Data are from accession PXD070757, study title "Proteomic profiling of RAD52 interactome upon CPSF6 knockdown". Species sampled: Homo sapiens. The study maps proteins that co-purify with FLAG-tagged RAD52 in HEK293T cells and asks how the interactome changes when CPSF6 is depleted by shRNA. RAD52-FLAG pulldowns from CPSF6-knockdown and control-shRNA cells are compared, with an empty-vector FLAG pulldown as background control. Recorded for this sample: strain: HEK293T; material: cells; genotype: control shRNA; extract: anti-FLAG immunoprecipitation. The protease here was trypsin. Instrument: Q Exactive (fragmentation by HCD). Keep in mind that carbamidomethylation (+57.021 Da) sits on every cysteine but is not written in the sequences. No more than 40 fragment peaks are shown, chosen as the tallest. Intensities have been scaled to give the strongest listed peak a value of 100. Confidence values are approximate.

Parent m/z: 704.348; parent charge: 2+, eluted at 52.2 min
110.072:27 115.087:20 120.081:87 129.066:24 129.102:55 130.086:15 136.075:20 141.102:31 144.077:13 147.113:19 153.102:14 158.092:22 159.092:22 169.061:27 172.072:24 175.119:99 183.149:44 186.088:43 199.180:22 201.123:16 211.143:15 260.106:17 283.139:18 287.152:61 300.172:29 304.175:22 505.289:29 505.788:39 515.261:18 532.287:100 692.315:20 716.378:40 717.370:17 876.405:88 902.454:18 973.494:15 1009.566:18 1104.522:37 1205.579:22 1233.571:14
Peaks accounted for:
120.081  imm(F)
158.092  y1-17
175.119  y1
183.149  internal-PL-28
211.143  internal-PL
287.152  b2-17
304.175  b2
515.261  b4-17
532.287  b4
692.315  b5
716.378  y6
876.405  y7
902.454  b7
973.494  b8
1104.522  b9
1205.579  a10
1233.571  b10
Rank 1: FRLDCPLAMER
Match probability: 0.99
Mods: only the fixed ones
Elemental formula: C60H98N18O17S2
Calculated monoisotopic mass: 1406.6799 Da
Bond coverage: 7 of 10
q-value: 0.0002
Protein: Vacuolar protein sorting-associated protein 28 homolog (VPS28, Q9UK41)
Residues: 99-109
Protein's organism: Homo sapiens
Observed mass: 1406.681 Da
Stretches of unproven order: F1-R2, L3-D4, P6-L7